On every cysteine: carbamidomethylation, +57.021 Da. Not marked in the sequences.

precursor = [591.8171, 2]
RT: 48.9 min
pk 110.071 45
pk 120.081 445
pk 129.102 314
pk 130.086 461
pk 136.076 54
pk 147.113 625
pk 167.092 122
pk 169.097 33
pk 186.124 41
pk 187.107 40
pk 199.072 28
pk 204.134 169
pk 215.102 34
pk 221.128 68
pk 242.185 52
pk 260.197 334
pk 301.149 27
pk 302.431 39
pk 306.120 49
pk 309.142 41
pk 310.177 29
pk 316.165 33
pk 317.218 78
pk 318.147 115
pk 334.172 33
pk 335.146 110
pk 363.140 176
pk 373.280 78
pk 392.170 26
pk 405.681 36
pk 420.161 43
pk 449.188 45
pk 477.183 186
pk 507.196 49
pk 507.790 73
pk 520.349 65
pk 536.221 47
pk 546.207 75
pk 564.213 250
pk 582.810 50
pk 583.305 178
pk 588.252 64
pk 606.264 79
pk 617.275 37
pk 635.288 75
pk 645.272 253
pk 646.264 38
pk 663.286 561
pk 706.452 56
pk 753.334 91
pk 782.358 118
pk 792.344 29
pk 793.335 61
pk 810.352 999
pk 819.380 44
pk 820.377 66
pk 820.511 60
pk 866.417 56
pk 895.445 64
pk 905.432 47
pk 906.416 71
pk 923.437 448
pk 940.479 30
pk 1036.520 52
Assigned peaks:
Imm-F	120.08
y1-H2O	129.10
y1-NH3	130.09
y1	147.11
y2-H2O	242.19
y2	260.20
y5^2	317.22
y3	373.28
y4	520.35
prec-H2O^2	582.81
prec-NH3^2	583.31
a5	635.29
b5-H2O	645.27
b5	663.29
a6	782.36
b6-H2O	792.34
b6	810.35
a7	895.45
b7-H2O	905.43
b7	923.44
b8	1036.52
Likeliest peptide: [Acetyl]-M[Oxidation]LSCLFLLK
Confidence in the match: probable
Runners-up: -
Molecular formula: C54H91N11O14S2
Calculated monoisotopic mass: 1181.6188 Da
Intensity explained: 65%
Bond coverage: 5 of 8
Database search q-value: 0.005
Taxon: Homo sapiens
Measured neutral mass: 1181.620 Da
Order not fixed by the main ion series: M1-C4

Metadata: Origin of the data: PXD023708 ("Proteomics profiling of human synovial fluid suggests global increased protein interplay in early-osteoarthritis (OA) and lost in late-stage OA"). Origin (species): Homo sapiens. Sample conditions: material: synovial fluid; clinical group: knee osteoarthritis. The enzyme used for digestion was trypsin. MS instrument: Q Exactive HF-X | fragmentation: HCD.